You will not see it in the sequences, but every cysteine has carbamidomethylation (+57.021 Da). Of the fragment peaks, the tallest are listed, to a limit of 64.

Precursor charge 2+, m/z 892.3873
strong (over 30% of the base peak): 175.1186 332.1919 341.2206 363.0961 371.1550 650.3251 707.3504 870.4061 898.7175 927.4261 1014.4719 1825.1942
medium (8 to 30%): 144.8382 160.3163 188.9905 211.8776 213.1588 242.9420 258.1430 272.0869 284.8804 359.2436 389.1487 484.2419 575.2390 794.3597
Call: SSYGGGFNSGYGGGGFGQK (very likely)
Modified residues: none; Share of listed intensity explained: 43%; Backbone bonds with an ion: 6 of 18; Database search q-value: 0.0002; Protein match: DNA-binding protein HEXBP (MMYC01_201141, A0A175WET1); Position in protein: 91-109; Protein's organism: Madurella mycetomatis; Observed mass: 1782.760 Da; Cleavage: one end was not made by the enzyme
Matched peaks:
332.1919	y3 +GQK
650.3251	y7
707.3504	y8 +G
870.4061	y9 +Y
927.4261	y10 +G
1014.4719	y11 +S
258.1430	y2-NH3

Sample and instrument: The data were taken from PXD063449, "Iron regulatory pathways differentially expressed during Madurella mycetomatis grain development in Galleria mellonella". The specimen is from Madurella mycetomatis. Sample conditions: strain: MM55; material: mycelia; treatment: iron limitation; time: 7 days; medium: iron-deplete yeast nitrogen base with glucose and glutamine, pH 6.5; extract: SDS lysate, FASP tryptic digest. Proteins were proteolysed with trypsin. The fragmentation method was HCD, and the measurements were made on Q Exactive.